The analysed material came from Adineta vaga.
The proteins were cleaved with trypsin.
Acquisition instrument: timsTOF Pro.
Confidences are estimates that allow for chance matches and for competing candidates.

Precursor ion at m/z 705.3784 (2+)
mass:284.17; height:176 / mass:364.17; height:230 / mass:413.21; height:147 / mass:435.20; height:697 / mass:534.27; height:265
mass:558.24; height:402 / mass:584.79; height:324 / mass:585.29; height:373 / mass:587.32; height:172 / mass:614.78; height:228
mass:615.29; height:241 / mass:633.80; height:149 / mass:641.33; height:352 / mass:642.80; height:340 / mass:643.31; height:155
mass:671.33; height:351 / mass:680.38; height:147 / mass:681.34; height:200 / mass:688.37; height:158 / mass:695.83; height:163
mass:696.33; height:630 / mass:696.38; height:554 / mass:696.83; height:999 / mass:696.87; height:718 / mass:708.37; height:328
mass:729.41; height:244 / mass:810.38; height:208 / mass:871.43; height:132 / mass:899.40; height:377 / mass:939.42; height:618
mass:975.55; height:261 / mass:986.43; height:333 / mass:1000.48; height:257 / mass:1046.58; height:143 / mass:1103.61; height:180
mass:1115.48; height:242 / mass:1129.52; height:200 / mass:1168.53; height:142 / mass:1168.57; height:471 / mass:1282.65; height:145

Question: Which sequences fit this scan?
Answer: {"KLTKEEFVAGC(+57.02)K": "99%"}

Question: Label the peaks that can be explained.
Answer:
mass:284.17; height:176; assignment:? / mass:364.17; height:230; assignment:y3 / mass:413.21; height:147; assignment:? / mass:435.20; height:697; assignment:y4 / mass:534.27; height:265; assignment:y5
mass:558.24; height:402; assignment:? / mass:584.79; height:324; assignment:y10^2 / mass:585.29; height:373; assignment:y10^2 isotope / mass:587.32; height:172; assignment:? / mass:614.78; height:228; assignment:?
mass:615.29; height:241; assignment:? / mass:633.80; height:149; assignment:? / mass:641.33; height:352; assignment:y11^2 / mass:642.80; height:340; assignment:? / mass:643.31; height:155; assignment:?
mass:671.33; height:351; assignment:? / mass:680.38; height:147; assignment:? / mass:681.34; height:200; assignment:y6 / mass:688.37; height:158; assignment:? / mass:695.83; height:163; assignment:?
mass:696.33; height:630; assignment:? / mass:696.38; height:554; assignment:parent-18^2 / mass:696.83; height:999; assignment:? / mass:696.87; height:718; assignment:parent-17^2 / mass:708.37; height:328; assignment:?
mass:729.41; height:244; assignment:b6 / mass:810.38; height:208; assignment:y7 / mass:871.43; height:132; assignment:? / mass:899.40; height:377; assignment:? / mass:939.42; height:618; assignment:y8
mass:975.55; height:261; assignment:b8 / mass:986.43; height:333; assignment:? / mass:1000.48; height:257; assignment:? / mass:1046.58; height:143; assignment:b9 / mass:1103.61; height:180; assignment:b10
mass:1115.48; height:242; assignment:? / mass:1129.52; height:200; assignment:? / mass:1168.53; height:142; assignment:? / mass:1168.57; height:471; assignment:y10 / mass:1282.65; height:145; assignment:?

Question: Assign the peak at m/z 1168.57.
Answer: m/z 1168.57: y10, the last 10 residues (TKEEFVAGCK), charge 1+.

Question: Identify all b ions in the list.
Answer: b6, b8, b9 and b10.

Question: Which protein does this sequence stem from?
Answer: EF-hand domain-containing protein (EDS130_LOCUS6691, A0A813V7W7, Adineta ricciae), residues 190 to 201 (shared; other genes: 1).

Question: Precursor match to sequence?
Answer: We calculate m/z 705.3765, so the error is +2.7 ppm.